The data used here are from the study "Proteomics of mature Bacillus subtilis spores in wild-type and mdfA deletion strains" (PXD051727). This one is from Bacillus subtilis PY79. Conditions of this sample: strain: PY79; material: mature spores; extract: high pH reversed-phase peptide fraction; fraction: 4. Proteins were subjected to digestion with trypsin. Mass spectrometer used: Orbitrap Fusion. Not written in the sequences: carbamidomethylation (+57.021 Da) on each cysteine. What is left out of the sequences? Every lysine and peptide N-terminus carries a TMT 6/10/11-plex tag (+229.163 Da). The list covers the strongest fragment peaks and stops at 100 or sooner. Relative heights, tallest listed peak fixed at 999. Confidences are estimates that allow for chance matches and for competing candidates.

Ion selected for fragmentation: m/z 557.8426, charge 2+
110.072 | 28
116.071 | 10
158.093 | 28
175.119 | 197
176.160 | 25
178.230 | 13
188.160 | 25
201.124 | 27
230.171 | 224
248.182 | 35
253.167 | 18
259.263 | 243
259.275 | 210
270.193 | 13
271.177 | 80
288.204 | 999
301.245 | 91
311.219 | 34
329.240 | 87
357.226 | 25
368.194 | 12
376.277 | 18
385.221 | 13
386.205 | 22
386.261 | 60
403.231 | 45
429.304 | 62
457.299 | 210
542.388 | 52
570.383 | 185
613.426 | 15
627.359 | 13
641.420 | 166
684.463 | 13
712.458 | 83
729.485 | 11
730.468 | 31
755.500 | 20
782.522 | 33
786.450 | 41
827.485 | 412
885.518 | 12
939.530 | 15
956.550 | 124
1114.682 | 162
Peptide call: VGAIAAN(+0.98)IR
Conf.: confident
Formula: C46[13C]4H88N13[15N]O14
Precursor error: -0.2 ppm
Bond coverage: 8 of 8
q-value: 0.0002
Protein match: Large ribosomal subunit protein uL6 (rplF, P46898)
Protein's organism: Bacillus subtilis
Fragment ions: [(158.093, "y1-NH3"), (175.119, "y1"), (230.171, "whole tag"), (270.193, "y2-H2O"), (271.177, "y2-NH3"), (288.204, "y2"), (301.245, "a1"), (329.240, "b1"), (385.221, "y3-H2O"), (386.205, "y3-NH3"), (386.261, "b2"), (403.231, "y3"), (429.304, "a3"), (457.299, "b3"), (542.388, "a4"), (570.383, "b4"), (613.426, "a5"), (641.420, "b5"), (684.463, "a6"), (712.458, "b6"), (786.450, "y8"), (827.485, "b7"), (1114.682, "precursor")]